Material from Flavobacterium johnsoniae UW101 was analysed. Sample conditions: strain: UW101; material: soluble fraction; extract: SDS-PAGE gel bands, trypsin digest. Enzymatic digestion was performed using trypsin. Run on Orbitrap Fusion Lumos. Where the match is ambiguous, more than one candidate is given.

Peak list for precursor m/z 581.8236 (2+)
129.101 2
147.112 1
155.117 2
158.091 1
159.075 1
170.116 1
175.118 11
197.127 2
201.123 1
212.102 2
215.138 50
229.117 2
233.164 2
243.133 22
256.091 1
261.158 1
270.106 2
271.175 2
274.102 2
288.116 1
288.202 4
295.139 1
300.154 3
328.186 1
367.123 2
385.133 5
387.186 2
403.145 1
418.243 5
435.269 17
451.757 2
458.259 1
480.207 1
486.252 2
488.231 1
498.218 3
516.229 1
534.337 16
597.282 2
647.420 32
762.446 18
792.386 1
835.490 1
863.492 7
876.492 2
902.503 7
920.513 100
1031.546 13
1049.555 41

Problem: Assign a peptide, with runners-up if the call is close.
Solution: IEGTDLVFLR
Probability: 99%
Alternatives: none in contention

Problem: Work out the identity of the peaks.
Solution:
  175.118 y1
  288.202 y2
  435.269 y3
  534.337 y4
  647.420 y5
  762.446 y6
  863.492 y7
  920.513 y8
  1049.555 y9
  243.133 b2
  300.154 b3
  516.229 b5
  158.091 y1-NH3
  271.175 y2-NH3
  418.243 y3-NH3
  902.503 y8-H2O
  451.757 y8-H2O++
  1031.546 y9-H2O
  498.218 b5-H2O
  215.138 a2
  488.231 a5
  159.075 internal GT
  201.123 internal DL-CO
  229.117 internal DL
  233.164 internal FL-CO
  256.091 internal GTD-H2O
  261.158 internal FL
  270.106 internal EGT-H2O
  274.102 internal GTD
  288.116 internal EGT
  328.186 internal DLV
  387.186 internal GTDL
  403.145 internal EGTD

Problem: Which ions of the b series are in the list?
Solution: b2, b3 and b5.